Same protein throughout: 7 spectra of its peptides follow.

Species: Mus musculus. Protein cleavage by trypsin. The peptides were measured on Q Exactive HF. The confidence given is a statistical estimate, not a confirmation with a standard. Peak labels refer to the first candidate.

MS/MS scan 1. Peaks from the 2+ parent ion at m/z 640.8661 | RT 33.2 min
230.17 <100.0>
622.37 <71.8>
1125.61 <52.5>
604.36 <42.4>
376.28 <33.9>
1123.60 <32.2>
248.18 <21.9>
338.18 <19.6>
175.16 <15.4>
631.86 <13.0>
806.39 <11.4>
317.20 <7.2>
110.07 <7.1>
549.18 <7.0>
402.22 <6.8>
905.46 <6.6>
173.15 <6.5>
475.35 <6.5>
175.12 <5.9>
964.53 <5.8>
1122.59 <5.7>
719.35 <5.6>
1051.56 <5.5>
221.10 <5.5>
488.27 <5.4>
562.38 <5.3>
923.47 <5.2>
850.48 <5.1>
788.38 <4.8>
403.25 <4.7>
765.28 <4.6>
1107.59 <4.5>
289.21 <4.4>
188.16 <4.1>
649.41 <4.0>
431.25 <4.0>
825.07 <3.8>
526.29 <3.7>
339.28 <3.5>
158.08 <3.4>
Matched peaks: tag ion 230.17; a1 289.21; b1 317.20; y1 376.28; a3 403.25; b3 431.25; y2 475.35; b4 488.27; y3 562.38; prec-H2O^2+ 631.86; y4 649.41; b7 719.35; b8-H2O 788.38; b8 806.39; y7 850.48; b9 905.46; y9 964.53
Best hit: [+229.1629]-SGGGGSSSVK[+229.1629]
Chance of being right: 0.99

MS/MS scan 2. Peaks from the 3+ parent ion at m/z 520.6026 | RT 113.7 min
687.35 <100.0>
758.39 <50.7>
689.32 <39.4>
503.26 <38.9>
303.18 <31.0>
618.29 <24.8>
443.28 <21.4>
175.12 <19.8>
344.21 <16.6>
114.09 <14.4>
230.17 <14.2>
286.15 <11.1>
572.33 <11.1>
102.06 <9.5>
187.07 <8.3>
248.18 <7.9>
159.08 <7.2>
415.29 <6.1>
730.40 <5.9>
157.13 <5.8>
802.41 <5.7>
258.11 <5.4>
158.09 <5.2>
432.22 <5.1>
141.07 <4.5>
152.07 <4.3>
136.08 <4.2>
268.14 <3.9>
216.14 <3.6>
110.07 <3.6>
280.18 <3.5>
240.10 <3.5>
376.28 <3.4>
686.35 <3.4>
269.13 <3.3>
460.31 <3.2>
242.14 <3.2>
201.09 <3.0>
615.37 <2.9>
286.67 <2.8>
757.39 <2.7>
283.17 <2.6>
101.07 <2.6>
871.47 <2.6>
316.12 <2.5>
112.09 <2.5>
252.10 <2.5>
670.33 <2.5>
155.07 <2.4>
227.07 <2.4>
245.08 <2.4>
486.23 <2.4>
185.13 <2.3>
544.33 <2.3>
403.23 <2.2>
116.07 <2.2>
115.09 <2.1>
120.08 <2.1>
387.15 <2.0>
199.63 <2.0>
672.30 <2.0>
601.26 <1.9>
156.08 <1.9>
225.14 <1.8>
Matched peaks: imm Q 101.07; imm E 102.06; imm R-NH3 112.09; internal AI-CO 157.13; y1-NH3 158.09; internal DA-CO 159.08; y1 175.12; internal AI 185.13; internal DA 187.07; internal AE 201.09; tag ion 230.17; internal EQ-H2O 240.10; internal Q[+0.9840]D 245.08; internal EQ 258.11; y2-NH3 286.15; y2 303.18; internal Q[+0.9840]DA 316.12; b1 344.21; internal ADAE 387.15; a2 415.29; y3 432.22; b2 443.28; y4-NH3 486.23; y4 503.26; a3 544.33; b3 572.33; y5-NH3 601.26; y5 618.29; b4-NH3 670.33; y6-NH3 672.30; b4 687.35; y6 689.32; a5 730.40; b5 758.39; y7 802.41; b6 871.47
Best hit: [+229.1629]-NVQ[+0.9840]DAIADAEQR
Chance of being right: 0.99

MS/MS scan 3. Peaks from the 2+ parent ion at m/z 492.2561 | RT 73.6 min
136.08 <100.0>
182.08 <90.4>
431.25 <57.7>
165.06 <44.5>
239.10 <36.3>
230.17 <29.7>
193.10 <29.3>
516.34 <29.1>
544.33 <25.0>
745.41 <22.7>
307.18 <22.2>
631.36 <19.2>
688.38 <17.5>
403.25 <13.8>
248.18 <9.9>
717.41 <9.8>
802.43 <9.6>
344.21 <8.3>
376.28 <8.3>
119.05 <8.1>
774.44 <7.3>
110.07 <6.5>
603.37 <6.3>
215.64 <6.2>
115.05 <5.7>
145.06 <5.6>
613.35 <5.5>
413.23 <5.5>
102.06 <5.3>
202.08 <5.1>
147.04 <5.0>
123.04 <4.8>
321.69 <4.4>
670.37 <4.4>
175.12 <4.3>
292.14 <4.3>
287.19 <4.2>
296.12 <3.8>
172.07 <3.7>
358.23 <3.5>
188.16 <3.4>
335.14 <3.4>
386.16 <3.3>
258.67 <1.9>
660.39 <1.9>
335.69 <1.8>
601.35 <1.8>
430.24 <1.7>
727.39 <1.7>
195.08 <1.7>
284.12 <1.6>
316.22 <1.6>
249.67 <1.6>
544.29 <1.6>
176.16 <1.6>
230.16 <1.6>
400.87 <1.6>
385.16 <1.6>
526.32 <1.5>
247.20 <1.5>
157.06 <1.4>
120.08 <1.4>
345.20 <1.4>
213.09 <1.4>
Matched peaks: internal GG 115.05; imm Y 136.08; internal GS 145.06; internal GGG 172.07; y1 182.08; internal SGG 202.08; tag ion 230.17; y2 239.10; b1 287.19; y3 296.12; a2 316.22; y4-H2O 335.14; b2 344.21; a3 403.25; b3-H2O 413.23; b3 431.25; a4 516.34; b4-H2O 526.32; b4 544.33; a5 603.37; b5-H2O 613.35; b5 631.36; a6 660.39; b6-H2O 670.37; b6 688.38; a7 717.41; b7-H2O 727.39; b7 745.41; a8 774.44; b8 802.43
Best hit: [+229.1629]-GGSISGGGY
Chance of being right: 0.99

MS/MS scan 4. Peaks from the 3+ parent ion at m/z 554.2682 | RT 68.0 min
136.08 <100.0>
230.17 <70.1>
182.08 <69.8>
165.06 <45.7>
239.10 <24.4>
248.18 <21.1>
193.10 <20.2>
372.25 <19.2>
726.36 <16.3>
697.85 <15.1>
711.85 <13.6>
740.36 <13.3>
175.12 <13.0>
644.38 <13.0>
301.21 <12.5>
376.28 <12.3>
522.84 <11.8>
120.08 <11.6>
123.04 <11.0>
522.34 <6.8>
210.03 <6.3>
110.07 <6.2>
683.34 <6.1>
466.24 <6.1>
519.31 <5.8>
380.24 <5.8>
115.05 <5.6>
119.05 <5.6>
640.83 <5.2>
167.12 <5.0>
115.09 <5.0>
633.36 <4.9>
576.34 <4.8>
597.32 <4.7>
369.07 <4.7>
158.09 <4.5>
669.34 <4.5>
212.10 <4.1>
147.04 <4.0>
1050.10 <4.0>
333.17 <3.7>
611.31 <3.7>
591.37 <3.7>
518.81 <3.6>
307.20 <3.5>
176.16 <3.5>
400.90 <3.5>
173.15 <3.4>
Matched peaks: internal GG 115.05; imm F 120.08; imm Y 136.08; y1 182.08; tag ion 230.17; y2 239.10; b1 301.21; b2 372.25; b3 519.31; b4 576.34; b12^2+ 611.31; b5 633.36; b14^2+ 683.34; b15^2+ 711.85; b16^2+ 740.36
Best hit: [+229.1629]-AAFGGSGGRGSSSGGGY
Chance of being right: 0.99

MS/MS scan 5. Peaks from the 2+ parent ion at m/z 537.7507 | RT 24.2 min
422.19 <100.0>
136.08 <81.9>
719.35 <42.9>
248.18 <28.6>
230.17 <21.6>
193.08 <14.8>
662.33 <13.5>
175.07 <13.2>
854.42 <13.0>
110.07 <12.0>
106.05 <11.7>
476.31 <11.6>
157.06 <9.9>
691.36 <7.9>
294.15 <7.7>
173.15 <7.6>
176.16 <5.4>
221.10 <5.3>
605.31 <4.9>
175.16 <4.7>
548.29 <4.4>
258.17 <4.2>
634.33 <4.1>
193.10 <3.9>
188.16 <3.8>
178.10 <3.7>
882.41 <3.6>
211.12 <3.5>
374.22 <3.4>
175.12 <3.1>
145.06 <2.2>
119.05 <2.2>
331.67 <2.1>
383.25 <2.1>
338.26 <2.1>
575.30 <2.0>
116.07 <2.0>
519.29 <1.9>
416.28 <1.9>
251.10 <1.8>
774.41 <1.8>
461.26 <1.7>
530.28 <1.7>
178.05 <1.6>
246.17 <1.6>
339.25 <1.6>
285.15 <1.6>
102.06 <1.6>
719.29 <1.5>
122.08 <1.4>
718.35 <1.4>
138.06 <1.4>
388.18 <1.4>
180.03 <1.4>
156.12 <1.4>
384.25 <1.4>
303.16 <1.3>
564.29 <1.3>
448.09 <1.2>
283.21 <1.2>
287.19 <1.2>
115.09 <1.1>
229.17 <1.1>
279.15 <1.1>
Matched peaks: y1 106.05; imm Y 136.08; y2-H2O 175.07; y2 193.08; tag ion 230.17; b1 287.19; b2 374.22; b3 461.26; b4-H2O 530.28; b4 548.29; b5 605.31; a6 634.33; b6 662.33; a7 691.36; b7 719.35; a8 854.42; b8 882.41
Best hit: [+229.1629]-GSSSGGGYSS
Chance of being right: 0.99

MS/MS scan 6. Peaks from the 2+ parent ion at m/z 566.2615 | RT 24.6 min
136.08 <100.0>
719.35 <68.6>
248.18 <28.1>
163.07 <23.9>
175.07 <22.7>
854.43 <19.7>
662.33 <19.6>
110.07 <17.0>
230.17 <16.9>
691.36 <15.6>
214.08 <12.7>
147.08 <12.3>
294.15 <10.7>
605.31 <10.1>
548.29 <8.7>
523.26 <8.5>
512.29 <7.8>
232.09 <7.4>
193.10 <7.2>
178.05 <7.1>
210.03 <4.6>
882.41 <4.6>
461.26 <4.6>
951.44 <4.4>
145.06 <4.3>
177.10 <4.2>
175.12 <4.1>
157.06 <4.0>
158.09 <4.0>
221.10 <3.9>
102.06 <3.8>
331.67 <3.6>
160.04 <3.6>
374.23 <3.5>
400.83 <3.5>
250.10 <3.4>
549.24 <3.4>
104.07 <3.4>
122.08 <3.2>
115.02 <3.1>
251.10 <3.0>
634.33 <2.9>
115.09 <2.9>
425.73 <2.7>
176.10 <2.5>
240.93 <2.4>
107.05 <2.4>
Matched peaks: imm Y 136.08; y2-H2O 145.06; internal SS-CO 147.08; internal SS-H2O 157.06; y2 163.07; internal SS 175.07; tag ion 230.17; y3-H2O 232.09; y3 250.10; internal YS 251.10; b2 374.23; b3 461.26; b4 548.29; b5 605.31; a6 634.33; b6 662.33; a7 691.36; b7 719.35; a8 854.43; b8 882.41; b9-H2O 951.44
Best hit: [+229.1629]-GSSSGGGYSSG
Chance of being right: 0.99

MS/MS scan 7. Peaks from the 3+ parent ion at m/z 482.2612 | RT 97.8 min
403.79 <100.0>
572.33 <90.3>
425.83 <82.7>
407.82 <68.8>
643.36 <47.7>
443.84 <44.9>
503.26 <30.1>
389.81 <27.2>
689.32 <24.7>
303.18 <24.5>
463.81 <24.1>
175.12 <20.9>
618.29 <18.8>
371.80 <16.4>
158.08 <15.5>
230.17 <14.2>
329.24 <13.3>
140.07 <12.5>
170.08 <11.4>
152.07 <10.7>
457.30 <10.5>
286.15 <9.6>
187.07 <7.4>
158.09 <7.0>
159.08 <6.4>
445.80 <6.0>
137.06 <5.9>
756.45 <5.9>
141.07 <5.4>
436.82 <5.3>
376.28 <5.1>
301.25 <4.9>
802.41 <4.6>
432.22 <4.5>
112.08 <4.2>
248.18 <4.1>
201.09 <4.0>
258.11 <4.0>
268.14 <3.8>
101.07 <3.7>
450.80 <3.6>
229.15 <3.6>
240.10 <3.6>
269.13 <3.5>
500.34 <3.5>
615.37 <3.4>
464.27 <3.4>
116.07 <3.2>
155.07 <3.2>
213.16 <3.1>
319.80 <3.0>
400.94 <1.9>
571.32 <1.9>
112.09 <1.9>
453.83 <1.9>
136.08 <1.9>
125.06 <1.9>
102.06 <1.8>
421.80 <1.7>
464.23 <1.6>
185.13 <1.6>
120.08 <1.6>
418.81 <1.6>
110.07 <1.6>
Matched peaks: imm Q 101.07; imm E 102.06; imm R-NH3 112.09; y1-NH3 158.09; y1 175.12; tag ion 230.17; internal ADA 258.11; y2-NH3 286.15; a1 301.25; y2 303.18; b1 329.24; y3 432.22; b2 457.30; y4 503.26; b3 572.33; a4 615.37; y5 618.29; b4 643.36; y6 689.32; b5 756.45; y7 802.41
Best hit: [+229.1629]-VQDAIADAEQR
Chance of being right: 0.99

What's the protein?
Keratin, type II cytoskeletal 2 epidermal (KRT2, P35908, Homo sapiens).

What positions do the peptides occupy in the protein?
NVQDAIADAEQR (419-430), VQDAIADAEQR (420-430), AAFGGSGGRGSSSGGGY (516-532), GSSSGGGYSS (525-534), GSSSGGGYSSG (525-535), GGSISGGGY (555-563), SGGGGSSSVK (614-623).

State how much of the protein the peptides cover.
51 out of 639 residues (8%).